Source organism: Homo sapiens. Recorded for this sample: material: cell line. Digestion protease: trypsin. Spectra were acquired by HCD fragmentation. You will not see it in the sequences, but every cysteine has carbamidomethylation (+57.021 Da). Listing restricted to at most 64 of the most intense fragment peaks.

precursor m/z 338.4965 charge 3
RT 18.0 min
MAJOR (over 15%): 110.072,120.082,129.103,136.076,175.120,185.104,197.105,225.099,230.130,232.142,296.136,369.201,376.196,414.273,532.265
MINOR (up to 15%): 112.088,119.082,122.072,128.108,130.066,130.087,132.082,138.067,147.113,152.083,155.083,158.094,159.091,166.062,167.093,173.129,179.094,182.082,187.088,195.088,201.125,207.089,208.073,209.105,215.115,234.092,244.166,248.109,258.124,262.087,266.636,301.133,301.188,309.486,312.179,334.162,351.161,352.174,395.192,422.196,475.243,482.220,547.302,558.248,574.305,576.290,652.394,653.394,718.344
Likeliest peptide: SHAWYHGR [very strong]
Modifications: none | Theoretical neutral mass: 1012.4627 Da | Intensity explained: 60% | Bond coverage: 7 of 7 | Order taken from the database: none
Peaks accounted for: 110.072 [immonium H], 232.142 [y2], 369.201 [y3], 532.265 [y4], 136.076 [immonium Y], 225.099 [b2], 175.120 [y1], 296.136 [b3], 185.104 [y3 2+], 197.105 [a2], 258.124 [y4-NH3 2+], 209.105 [int HA], 195.088 [int HG], 395.192 [y6 2+], 167.093 [int HG-CO], 718.344 [y5], 158.094 [y1-NH3], 351.161 [y5-NH3 2+], 482.220 [b4], 266.636 [y4 2+], 159.091 [immonium W], 301.133 [int YH], 352.174 [y3-NH3], 215.115 [y2-NH3], 309.486 [y7 3+], 112.088 [immonium R-NH3], 207.089 [b2-H2O], 558.248 [int HAWY]